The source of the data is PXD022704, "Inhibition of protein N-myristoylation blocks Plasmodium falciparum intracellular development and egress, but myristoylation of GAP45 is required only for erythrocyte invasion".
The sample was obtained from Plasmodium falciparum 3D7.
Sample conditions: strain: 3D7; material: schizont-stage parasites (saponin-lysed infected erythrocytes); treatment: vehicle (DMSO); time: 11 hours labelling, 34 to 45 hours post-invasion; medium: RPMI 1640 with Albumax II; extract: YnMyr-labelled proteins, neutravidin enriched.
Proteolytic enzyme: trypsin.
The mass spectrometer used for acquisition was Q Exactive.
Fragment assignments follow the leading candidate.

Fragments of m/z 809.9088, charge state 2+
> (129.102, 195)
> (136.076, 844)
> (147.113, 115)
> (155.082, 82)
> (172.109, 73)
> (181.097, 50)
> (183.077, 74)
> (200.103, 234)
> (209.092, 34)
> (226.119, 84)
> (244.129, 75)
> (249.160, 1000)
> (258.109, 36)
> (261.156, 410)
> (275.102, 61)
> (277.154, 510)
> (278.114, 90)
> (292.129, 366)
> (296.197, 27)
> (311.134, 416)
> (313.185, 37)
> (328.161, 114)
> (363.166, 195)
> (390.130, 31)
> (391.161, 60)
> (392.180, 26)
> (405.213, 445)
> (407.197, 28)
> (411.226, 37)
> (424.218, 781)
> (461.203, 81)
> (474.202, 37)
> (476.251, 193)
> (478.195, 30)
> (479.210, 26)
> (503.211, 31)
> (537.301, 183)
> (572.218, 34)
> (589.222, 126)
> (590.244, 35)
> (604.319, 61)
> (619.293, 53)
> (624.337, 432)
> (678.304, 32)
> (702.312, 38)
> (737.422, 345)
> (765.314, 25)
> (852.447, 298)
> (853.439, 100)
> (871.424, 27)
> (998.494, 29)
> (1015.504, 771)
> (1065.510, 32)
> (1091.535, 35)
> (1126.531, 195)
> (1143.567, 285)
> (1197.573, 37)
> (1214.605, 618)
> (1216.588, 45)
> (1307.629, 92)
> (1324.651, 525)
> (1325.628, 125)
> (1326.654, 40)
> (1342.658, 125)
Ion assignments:
129.102	y1-H2O+
136.076	imm. Y
147.113	y1+
172.109	int(QA-CO)
200.103	int(QA)
244.129	y2-NH3+
249.160	a2+
261.156	y2+
277.154	b2+
278.114	int(YN)
292.129	int(YQ)
328.161	int(QAQ)
363.166	int(YQA)
392.180	int(YDL)
405.213	b3+
424.218	y3+
476.251	b4+
478.195	int(AQYD)
479.210	int(YDLS)
537.301	y4+
624.337	y5+
737.422	y6+
852.447	y7+
1015.504	y8+
1126.531	y9-NH3+
1143.567	y9+
1197.573	y10-NH3+
1214.605	y10+
1324.651	y11-H2O+
1325.628	y11-NH3+
1342.658	y11+
Best match: LYQAQYDLSIYNK (prob. 99%)
Modified residues: none
Error: -0.5 ppm
Bonds covered: 11 of 12
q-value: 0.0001
From protein: Merozoite surface protein 1 (MSP1, Q8I0U8)
Residues: 293-305
Observed mass: 1617.803 Da
Residues the ladder does not order: L1-Y2